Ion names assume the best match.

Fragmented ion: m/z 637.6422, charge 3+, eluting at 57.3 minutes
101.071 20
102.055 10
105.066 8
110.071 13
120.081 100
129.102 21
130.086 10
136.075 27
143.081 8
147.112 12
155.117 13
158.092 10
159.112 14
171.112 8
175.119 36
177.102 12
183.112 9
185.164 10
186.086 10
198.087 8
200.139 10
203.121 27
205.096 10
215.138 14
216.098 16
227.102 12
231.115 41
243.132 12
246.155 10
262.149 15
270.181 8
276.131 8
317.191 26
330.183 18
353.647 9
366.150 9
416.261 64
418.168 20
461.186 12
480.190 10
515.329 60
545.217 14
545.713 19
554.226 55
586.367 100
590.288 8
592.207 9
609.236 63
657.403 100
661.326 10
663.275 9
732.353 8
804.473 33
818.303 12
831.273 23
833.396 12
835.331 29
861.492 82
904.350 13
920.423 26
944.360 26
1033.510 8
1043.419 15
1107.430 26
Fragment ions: 175.119 -> y1, 246.155 -> y2, 317.191 -> y3, 416.261 -> y4, 515.329 -> y5, 586.367 -> y6, 657.403 -> y7, 804.473 -> y8, 861.492 -> y9, 366.150 -> b4, 480.190 -> b5, 609.236 -> b6, 353.647 -> b7²⁺, 835.331 -> b8, 418.168 -> b8²⁺, 1107.430 -> b11, 554.226 -> b11²⁺, 663.275 -> b13²⁺, 158.092 -> y1-NH3, 592.207 -> b6-NH3, 818.303 -> b8-NH3, 904.350 -> b9-H2O, 545.217 -> b11-H2O²⁺, 545.713 -> b11-NH3²⁺, 143.081 -> AA internal, 171.112 -> AV internal, 177.102 -> GF-CO internal, 186.086 -> QG internal, 198.087 -> SQ-H2O internal, 205.096 -> GF internal, 216.098 -> SQ internal, 227.102 -> EP internal, 270.181 -> AVV internal, 276.131 -> GFA internal, 101.071 -> immonium Q, 102.055 -> immonium E, 110.071 -> immonium H, 120.081 -> immonium F
Leading candidate: NGGHNEPESQGFAAVVAAR, 99%
Modifications: none; Precursor error: +0.9 ppm; Explained intensity: 72%; Bond coverage: 14 of 18; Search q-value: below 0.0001; Measured neutral mass: 1909.905 Da; Order not fixed by the main ion series: N1-H4, S9-Q10

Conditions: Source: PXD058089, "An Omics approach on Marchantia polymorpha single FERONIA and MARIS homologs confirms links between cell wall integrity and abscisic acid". Species of origin: Marchantia polymorpha. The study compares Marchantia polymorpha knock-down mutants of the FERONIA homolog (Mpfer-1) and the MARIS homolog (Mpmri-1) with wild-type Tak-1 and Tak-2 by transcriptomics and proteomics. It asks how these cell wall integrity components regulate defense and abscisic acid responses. Experimental condition: run type: fraction series; material: thallus with rhizoids; pooled conditions: Tak-1, Tak-2, Mpfer-1, Mpmri-1; extract: strong cation exchange fractionation; fraction: SCX fraction 8. Digested with trypsin. The instrument was Q Exactive Plus, and the fragmentation method was HCD.